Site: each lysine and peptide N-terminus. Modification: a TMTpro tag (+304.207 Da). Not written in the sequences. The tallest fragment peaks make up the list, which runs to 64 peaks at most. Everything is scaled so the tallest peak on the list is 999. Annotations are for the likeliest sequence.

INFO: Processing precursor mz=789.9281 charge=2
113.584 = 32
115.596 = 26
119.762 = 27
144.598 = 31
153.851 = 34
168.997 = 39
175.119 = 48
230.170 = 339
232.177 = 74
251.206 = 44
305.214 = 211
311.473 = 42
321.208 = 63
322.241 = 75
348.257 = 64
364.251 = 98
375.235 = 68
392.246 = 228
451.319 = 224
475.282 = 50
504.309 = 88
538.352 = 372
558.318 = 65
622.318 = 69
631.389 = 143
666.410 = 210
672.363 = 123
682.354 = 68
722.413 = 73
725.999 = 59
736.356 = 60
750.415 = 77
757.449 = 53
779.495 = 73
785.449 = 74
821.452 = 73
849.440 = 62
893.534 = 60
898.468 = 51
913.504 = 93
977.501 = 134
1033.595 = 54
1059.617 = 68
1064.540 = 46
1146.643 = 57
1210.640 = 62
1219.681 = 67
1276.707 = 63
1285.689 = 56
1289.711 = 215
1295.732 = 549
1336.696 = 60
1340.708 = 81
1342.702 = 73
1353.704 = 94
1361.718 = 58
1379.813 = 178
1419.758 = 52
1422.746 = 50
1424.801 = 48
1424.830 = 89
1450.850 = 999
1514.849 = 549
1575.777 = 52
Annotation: y1 at 451.32, y2 at 538.35, y3 at 666.41, y4 at 779.50, y5 at 893.53, b1 at 392.25, b2-CH4SO at 475.28, b3-CH4SO at 622.32, b5-CH4SO at 849.44, b6-CH4SO at 977.50, b7-CH4SO at 1064.54, a1 at 364.25, cleaved tag at 305.21
Shortlist:
1. SM(+15.99)M(+15.99)NLQSK	0.99
PTMs: oxidation on M2 and oxidation on M3; Error: +0.9 ppm; Bond coverage: 6 of 7; Precursor neutral mass: 1577.842 Da

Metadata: The biological material was derived from Mus musculus. Proteomic atlas of aging across eight mouse tissues (aorta, brain, heart, kidney, liver, lung, gastrocnemius muscle, abdominal skin) from male mice aged 6, 15, 24 and 30 months, with 4 biological replicates per age. Whole-tissue lysates and, for five tissues, a low-soluble protein-enriched fraction were analysed with TMT16plex labelling, so each multiplexed run combines all ages. The sample: strain: C57BL/6J; genotype: wild type; mixed in run: ages 6, 15, 24 and 30 months. The proteins were cleaved with trypsin. Source instrument: Orbitrap Fusion Lumos.